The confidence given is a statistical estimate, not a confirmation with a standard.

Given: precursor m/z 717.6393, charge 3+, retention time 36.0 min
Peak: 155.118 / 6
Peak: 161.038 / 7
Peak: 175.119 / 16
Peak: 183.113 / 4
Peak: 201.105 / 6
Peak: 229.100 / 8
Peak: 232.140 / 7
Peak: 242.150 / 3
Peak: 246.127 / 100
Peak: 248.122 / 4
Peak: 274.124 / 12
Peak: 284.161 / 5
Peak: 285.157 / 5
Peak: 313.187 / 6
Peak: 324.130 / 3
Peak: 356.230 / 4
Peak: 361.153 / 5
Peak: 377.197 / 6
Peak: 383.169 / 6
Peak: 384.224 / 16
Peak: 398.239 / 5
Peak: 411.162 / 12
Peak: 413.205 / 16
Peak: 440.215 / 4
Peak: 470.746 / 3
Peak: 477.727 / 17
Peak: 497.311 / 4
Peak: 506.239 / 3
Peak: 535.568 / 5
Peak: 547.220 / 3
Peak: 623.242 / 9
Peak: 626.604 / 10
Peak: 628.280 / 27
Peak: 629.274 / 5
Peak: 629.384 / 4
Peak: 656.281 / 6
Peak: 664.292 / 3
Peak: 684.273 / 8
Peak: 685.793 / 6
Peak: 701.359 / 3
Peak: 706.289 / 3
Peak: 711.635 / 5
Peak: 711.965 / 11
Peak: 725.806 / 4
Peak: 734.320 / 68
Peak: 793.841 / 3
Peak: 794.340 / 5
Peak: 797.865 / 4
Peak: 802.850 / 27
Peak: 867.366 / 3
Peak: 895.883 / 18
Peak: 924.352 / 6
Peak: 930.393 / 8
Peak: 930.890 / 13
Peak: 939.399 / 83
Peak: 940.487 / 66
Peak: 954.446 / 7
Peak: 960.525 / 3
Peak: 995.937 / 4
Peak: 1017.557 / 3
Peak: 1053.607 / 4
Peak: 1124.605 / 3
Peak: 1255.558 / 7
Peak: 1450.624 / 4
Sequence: C(+57.02)ISGEHPDWDEYREAMR
Estimated confidence: secure
Mods: carbamidomethylation on C1 | Mass error: +0.7 ppm | Bonds covered: 13 of 16 | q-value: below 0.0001 | Protein match: ATP binding protein (FRAAL1291, Q0RR70) | Protein positions: 110-126 | Precursor neutral mass: 2149.896 Da
Assigned peaks: y1 175.119, y3 377.197, y4 506.239, y6 2+ 413.205, y7 954.446, y7 2+ 477.727, y9 1255.558, y9 2+ 628.280, y10 2+ 685.793, y11 2+ 734.320, y12 2+ 802.850, y13 2+ 867.366, y14 2+ 895.883, y15 2+ 939.399, y15 3+ 626.604, y16 2+ 995.937, y16 3+ 664.292, b2 274.124, b3 361.153, b5 547.220, b6 684.273, y11-NH3 2+ 725.806, y12-H2O 2+ 793.841, y12-NH3 2+ 794.340, y15-H2O 2+ 930.393, y15-NH3 2+ 930.890, a2 246.127, a6 656.281, precursor-H2O 3+ 711.635, precursor-NH3 3+ 711.965, int. GEH 324.130, int. SGEH 411.162

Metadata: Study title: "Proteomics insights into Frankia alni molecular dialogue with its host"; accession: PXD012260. The sample derives from Frankia alni ACN14a. The proteins underwent trypsin digestion. Instrument = Q Exactive.